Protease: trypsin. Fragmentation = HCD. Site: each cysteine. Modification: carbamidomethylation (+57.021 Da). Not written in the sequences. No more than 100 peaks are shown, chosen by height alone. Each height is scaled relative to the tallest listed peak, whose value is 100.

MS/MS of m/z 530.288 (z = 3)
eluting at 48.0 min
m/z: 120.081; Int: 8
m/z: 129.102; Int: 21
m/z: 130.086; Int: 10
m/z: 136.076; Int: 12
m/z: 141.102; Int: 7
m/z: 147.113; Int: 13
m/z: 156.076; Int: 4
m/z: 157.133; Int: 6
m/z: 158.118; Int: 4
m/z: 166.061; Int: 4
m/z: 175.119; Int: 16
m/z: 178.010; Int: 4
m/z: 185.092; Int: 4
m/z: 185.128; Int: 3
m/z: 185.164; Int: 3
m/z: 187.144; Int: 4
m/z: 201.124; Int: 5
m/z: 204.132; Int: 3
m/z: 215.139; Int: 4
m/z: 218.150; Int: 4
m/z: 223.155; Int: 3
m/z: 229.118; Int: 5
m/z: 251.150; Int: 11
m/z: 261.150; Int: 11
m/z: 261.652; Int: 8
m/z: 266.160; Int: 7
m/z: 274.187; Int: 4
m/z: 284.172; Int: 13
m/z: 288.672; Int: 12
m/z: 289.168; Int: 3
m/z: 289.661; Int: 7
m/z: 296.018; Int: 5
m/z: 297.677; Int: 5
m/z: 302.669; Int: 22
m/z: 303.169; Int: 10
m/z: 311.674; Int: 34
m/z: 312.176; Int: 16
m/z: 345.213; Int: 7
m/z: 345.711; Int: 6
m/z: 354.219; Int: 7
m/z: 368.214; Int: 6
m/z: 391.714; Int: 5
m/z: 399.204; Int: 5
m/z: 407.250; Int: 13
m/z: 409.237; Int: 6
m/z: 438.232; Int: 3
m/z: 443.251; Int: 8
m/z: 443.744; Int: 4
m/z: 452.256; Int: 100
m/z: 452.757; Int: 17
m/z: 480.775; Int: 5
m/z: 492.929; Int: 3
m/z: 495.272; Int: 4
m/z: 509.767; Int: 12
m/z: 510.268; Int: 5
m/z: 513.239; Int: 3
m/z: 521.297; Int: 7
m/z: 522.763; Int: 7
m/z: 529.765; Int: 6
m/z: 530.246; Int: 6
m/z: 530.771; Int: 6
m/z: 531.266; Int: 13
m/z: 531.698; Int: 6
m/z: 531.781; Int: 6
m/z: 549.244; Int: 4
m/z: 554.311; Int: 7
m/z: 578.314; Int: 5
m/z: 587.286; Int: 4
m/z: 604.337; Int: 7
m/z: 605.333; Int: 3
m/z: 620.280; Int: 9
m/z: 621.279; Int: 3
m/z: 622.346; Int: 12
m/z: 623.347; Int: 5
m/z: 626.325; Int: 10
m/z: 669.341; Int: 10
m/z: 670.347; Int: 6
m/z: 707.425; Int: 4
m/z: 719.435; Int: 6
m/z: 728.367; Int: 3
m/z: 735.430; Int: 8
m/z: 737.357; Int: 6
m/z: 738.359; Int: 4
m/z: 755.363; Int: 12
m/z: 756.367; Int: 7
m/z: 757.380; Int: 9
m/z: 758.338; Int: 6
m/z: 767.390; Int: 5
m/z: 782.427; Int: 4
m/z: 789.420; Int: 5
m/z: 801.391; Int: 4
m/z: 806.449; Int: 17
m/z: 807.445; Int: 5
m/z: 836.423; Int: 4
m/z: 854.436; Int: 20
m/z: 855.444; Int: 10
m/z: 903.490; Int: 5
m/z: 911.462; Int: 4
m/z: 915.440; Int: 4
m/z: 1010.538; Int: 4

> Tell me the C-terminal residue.
Lysine, symbol K.

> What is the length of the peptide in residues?
It contains 13 residues.

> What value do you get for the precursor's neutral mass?
With 1.00728 as the proton mass, (m/z − 1.00728) × 3 = 1587.842 Da.

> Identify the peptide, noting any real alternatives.
RLHNTIVEINN[Deamidated]HK (confidence 0.95); RLHNTIVEIN[Deamidated]NHK (confidence 0.05)

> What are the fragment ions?
147.113,y1+
284.172,y2+
399.204,y3+
513.239,y4+
626.325,y5+
755.363,y6+
854.436,y7+
407.250,b3+
204.132,b3++
521.297,b4+
261.150,b4++
622.346,b5+
311.674,b5++
735.430,b6+
368.214,b6++
129.102,y1-H2O+
130.086,y1-NH3+
266.160,y2-H2O+
737.357,y6-H2O+
836.423,y7-H2O+
604.337,b5-H2O+
302.669,b5-H2O++
409.237,b7-NH3++
443.251,int TIVE
261.652,b4++ iso1
303.169,b5-H2O++ iso1
312.176,b5++ iso1
623.347,b5+ iso1
738.359,y6-H2O+ iso1
756.367,y6+ iso1
855.444,y7+ iso1

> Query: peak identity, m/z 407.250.
The annotation at m/z 407.250 is b3+, which stands for the first 3 residues (RLH), charge 1+.

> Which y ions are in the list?
y1, y2, y3, y4, y5, y6 and y7.

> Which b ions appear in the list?
b3, b4, b5 and b6.

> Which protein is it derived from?
Structural maintenance of chromosomes protein 4 (SMC4, Q9NTJ3), residues 886 to 898.